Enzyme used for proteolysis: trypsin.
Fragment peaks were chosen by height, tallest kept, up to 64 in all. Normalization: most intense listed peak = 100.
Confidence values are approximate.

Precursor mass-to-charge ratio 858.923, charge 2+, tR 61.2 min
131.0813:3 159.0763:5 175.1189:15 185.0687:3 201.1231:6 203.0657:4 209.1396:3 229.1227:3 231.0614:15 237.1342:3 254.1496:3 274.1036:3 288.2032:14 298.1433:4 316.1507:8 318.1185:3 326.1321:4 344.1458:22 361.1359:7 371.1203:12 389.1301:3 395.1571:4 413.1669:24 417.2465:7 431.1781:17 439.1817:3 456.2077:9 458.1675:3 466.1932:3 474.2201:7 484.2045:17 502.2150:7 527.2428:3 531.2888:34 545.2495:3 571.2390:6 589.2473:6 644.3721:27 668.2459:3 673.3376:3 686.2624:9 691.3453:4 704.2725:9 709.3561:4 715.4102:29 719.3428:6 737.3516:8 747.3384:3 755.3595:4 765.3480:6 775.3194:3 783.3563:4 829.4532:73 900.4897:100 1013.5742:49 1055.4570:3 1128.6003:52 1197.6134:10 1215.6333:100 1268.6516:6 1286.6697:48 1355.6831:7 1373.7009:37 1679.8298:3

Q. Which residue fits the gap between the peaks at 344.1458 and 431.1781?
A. For a gap of 87.0323, the match is serine (S), with residue mass 87.0320.

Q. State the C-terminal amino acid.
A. Arginine [R].

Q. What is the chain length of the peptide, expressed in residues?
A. Residue count: 16.

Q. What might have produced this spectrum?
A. DDLSASDLANAINEIR
Estimated confidence: 99%

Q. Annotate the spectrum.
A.
y1	175.1189
y2	288.2032
y3	417.2465
y4	531.2888
y5	644.3721
y6	715.4102
y7	829.4532
y8	900.4897
y9	1013.5742
y10	1128.6003
y11	1215.6333
y12	1286.6697
y13	1373.7009
b2	231.0614
b3	344.1458
b4	431.1781
b5	502.2150
b6	589.2473
b7	704.2725
y11-H2O	1197.6134
y12-H2O	1268.6516
y13-H2O	1355.6831
b3-H2O	326.1321
b4-H2O	413.1669
b5-H2O	484.2045
b6-H2O	571.2390
b7-H2O	686.2624
b11-H2O	1055.4570
a2	203.0657
a3	316.1507
a5	474.2201
int SA-CO	131.0813
int SA	159.0763
int LS	201.1231
int ASD	274.1036
int SASD	361.1359

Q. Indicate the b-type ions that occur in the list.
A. b2, b3, b4, b5, b6 and b7.